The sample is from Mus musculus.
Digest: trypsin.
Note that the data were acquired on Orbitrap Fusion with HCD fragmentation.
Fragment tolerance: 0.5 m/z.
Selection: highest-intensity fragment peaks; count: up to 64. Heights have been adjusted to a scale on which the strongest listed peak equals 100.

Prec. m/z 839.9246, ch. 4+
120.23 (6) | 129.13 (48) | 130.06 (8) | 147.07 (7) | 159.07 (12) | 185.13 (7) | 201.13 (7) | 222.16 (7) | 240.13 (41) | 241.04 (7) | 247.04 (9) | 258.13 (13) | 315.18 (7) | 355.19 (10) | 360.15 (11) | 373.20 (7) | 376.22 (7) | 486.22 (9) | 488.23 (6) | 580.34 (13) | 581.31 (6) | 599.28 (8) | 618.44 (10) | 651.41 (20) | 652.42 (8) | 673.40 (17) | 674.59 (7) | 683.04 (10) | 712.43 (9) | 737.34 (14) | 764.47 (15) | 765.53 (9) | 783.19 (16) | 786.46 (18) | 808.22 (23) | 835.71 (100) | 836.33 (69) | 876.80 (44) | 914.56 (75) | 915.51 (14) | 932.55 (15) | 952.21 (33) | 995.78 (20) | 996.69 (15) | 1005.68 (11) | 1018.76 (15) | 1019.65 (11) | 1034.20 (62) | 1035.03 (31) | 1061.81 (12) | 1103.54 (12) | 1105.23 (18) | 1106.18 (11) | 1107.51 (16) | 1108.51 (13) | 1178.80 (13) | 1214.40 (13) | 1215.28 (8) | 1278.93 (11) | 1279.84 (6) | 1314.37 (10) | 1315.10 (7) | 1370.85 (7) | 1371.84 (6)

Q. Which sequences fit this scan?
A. EKDMLLAEAFSLKQQMEEKDLDIAGFTQK
Estimated confidence: confident

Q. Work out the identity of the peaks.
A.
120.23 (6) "immonium F" | 129.13 (48) "y1-H2O" | 130.06 (8) "n/a" | 147.07 (7) "y1" | 159.07 (12) "n/a" | 185.13 (7) "n/a" | 201.13 (7) "n/a" | 222.16 (7) "n/a" | 240.13 (41) "b2-H2O" | 241.04 (7) "n/a" | 247.04 (9) "n/a" | 258.13 (13) "b2" | 315.18 (7) "n/a" | 355.19 (10) "b3-H2O" | 360.15 (11) "n/a" | 373.20 (7) "b3" | 376.22 (7) "y3" | 486.22 (9) "b4-H2O" | 488.23 (6) "n/a" | 580.34 (13) "y5" | 581.31 (6) "y5 isotope" | 599.28 (8) "b5-H2O" | 618.44 (10) "b11^2 or y11^2" | 651.41 (20) "y6" | 652.42 (8) "y6 isotope" | 673.40 (17) "n/a" | 674.59 (7) "n/a" | 683.04 (10) "y12^2" | 712.43 (9) "b6-H2O" | 737.34 (14) "y19^3" | 764.47 (15) "y7" | 765.53 (9) "y7 isotope" | 783.19 (16) "n/a" | 786.46 (18) "y20^3" | 808.22 (23) "n/a" | 835.71 (100) "precursor-H2O^4" | 836.33 (69) "n/a" | 876.80 (44) "y15^2 or y23^3" | 914.56 (75) "y24^3" | 915.51 (14) "n/a" | 932.55 (15) "n/a" | 952.21 (33) "y25^3" | 995.78 (20) "y26^3" | 996.69 (15) "n/a" | 1005.68 (11) "n/a" | 1018.76 (15) "n/a" | 1019.65 (11) "n/a" | 1034.20 (62) "y27^3" | 1035.03 (31) "n/a" | 1061.81 (12) "y18^2 or b18^2" | 1103.54 (12) "n/a" | 1105.23 (18) "y19^2" | 1106.18 (11) "n/a" | 1107.51 (16) "y10" | 1108.51 (13) "y10 isotope" | 1178.80 (13) "y20^2" | 1214.40 (13) "y21^2" | 1215.28 (8) "n/a" | 1278.93 (11) "y22^2" | 1279.84 (6) "n/a" | 1314.37 (10) "y23^2" | 1315.10 (7) "n/a" | 1370.85 (7) "y24^2" | 1371.84 (6) "n/a"

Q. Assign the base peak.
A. The ion observed at m/z 835.71 is precursor-H2O^4. It represents the whole peptide after loss of water.